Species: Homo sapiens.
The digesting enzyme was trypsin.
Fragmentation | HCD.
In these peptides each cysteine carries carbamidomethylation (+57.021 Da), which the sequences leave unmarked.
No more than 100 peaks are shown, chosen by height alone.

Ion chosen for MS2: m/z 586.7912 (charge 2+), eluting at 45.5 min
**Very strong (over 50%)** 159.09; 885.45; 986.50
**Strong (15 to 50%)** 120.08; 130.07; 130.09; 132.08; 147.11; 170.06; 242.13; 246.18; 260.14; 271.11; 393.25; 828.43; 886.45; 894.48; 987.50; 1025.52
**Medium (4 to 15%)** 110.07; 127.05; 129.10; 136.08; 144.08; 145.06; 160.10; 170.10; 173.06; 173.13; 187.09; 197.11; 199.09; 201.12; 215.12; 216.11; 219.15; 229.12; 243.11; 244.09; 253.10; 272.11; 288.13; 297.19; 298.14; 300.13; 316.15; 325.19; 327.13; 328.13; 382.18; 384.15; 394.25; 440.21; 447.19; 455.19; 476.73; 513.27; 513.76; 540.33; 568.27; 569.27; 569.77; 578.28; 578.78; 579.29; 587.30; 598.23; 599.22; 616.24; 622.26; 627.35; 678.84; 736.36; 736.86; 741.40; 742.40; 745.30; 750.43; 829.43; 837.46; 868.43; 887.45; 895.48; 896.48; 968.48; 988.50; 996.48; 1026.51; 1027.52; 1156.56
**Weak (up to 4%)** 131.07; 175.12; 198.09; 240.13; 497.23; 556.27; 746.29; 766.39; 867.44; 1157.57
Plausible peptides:
- WTGSNSFFVK, 0.99
Elemental formula: C56H77N13O15
Monoisotopic mass: 1171.5662 Da
Matched intensity: 50%
Protein match: TLD domain-containing protein 2 (TLDC2, A0PJX2)
Position in protein: 150-159
Measured neutral mass: 1171.568 Da
Residues whose order the peaks leave open: S6-F7
Interpreted peaks:
mz,ion
147.11,y1
246.18,y2
393.25,y3
627.35,y5
741.40,y6
828.43,y7
885.45,y8
986.50,y9
288.13,b2
129.10,y1-H2O
130.09,y1-NH3
867.44,y8-H2O
868.43,y8-NH3
968.48,y9-H2O
616.24,b6-NH3
260.14,a2
578.28,parent-NH3++
127.05,int GS-H2O
145.06,int GS
382.18,int SFF
120.08,imm. F
159.09,imm. W
160.10,imm. W 13C
394.25,y3 13C
742.40,y6 13C
829.43,y7 13C
886.45,y8 13C
887.45,y8 13C2
987.50,y9 13C
988.50,y9 13C2